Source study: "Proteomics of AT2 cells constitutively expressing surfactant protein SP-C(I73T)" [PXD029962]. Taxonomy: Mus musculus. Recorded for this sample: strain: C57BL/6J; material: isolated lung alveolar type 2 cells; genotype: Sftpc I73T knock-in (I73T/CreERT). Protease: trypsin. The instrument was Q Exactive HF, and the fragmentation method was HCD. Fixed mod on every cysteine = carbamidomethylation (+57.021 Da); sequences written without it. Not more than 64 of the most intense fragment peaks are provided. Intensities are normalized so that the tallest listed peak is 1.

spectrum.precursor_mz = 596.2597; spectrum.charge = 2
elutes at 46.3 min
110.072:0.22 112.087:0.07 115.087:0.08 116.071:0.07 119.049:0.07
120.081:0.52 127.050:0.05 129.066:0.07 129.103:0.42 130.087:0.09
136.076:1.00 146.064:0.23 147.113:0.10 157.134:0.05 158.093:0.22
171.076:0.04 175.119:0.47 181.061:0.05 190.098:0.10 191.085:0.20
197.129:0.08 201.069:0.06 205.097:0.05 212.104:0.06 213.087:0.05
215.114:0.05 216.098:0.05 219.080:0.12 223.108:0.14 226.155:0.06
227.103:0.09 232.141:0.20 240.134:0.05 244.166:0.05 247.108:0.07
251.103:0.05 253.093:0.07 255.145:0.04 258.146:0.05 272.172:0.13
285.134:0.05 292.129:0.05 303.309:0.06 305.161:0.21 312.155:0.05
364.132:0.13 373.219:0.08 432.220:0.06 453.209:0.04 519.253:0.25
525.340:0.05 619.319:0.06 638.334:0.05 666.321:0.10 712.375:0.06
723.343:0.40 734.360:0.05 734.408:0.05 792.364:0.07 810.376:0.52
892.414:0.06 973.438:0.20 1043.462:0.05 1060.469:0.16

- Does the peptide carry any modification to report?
  No modification to report.

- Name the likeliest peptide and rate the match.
  MSYSGFSAEGR - 99%

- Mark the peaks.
  * 112.087 = imm(R-17)
* 120.081 = imm(F)
* 136.076 = imm(Y)
* 158.093 = y1-17
* 175.119 = y1
* 191.085 = a2
* 201.069 = b2-18
* 205.097 = GF internal
* 215.114 = y2-17
* 219.080 = b2
* 223.108 = SY-28 internal
* 232.141 = y2
* 251.103 = SY internal
* 292.129 = SGF internal
* 364.132 = b3-18
* 432.220 = y4
* 519.253 = y5
* 666.321 = y6
* 723.343 = y7
* 792.364 = y8-18
* 810.376 = y8
* 973.438 = y9
* 1060.469 = y10

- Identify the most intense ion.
  Peak at m/z 136.076, assigned imm(Y): the immonium ion of tyrosine.

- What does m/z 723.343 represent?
  The peak at m/z 723.343 is assigned to y7, which represents the last 7 residues (GFSAEGR), charge 1+.

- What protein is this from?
  BRISC complex subunit Abraxas 2 (Abraxas2, Q3TCJ1), residues 283 to 293.

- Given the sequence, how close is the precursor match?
  Error in ppm: +1.9 (calculated m/z 596.2586).